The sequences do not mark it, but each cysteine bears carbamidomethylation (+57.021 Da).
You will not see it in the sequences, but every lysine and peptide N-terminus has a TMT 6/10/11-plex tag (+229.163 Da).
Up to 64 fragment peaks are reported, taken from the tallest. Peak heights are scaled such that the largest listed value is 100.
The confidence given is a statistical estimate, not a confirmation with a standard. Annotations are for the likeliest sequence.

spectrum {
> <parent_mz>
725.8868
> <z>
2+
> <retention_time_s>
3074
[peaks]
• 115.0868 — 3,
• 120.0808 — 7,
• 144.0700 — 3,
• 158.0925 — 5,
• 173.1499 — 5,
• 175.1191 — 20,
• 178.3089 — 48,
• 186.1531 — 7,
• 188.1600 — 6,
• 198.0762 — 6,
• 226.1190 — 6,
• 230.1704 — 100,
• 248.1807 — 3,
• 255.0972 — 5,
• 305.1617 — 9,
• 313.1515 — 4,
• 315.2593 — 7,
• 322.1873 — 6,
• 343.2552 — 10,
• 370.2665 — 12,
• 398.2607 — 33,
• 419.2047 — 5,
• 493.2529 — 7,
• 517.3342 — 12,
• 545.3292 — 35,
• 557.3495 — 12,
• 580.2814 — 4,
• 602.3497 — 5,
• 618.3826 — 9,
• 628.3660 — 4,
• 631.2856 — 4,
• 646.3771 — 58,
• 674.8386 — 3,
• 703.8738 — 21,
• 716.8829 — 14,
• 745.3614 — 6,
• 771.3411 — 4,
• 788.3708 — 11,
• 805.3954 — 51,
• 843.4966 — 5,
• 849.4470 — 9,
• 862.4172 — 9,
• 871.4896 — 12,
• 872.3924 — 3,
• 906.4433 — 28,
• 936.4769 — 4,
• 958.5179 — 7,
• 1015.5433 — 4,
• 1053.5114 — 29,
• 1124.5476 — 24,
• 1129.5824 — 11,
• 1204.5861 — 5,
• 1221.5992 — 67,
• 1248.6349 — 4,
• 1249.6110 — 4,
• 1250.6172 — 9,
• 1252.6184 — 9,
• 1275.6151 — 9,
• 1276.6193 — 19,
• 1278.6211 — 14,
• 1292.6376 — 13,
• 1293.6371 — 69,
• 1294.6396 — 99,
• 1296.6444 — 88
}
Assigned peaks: 120.0808 = F immonium; 158.0925 = y1-NH3; 175.1191 = y1; 230.1704 = tag ion; 305.1617 = y2-NH3; 313.1515 = PQS internal; 322.1873 = y2; 370.2665 = a2; 398.2607 = b2; 419.2047 = y3-NH3; 493.2529 = y4; 517.3342 = a3; 545.3292 = b3; 580.2814 = y5; 618.3826 = a4; 628.3660 = b4-H2O; 631.2856 = PQSGNF internal; 646.3771 = b4; 716.8829 = parent-H2O^2; 788.3708 = y7-NH3; 805.3954 = y7; 843.4966 = a6; 871.4896 = b6; 906.4433 = y8; 958.5179 = b7; 1015.5433 = b8; 1053.5114 = y9; 1124.5476 = y10; 1129.5824 = b9
Peptide call: PAFTPQSGNFR
Probability correct: 99%
Close rivals: -
PTMs: only the fixed ones | Chemical formula: C63[13C]4H100N17[15N]O18 | Monoisotopic mass: 1449.7568 Da | Precursor error: +1.6 ppm | Backbone bonds with an ion: 9 of 10 | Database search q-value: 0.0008 | Measured neutral mass: 1449.759 Da | Order not shown by the fragments: P5-Q6

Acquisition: Source organism: Arabidopsis thaliana. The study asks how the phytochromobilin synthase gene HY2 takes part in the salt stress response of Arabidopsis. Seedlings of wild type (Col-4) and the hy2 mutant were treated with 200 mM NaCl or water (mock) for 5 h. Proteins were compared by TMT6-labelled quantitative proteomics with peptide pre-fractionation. Conditions of this sample: strain: Col-4; material: seedlings; genotype: wild type; medium: half-strength Murashige and Skoog, 1% sucrose, agar; fraction: 5. Proteolysis was carried out with trypsin. The instrument was Orbitrap Fusion Lumos, and the fragmentation method was HCD.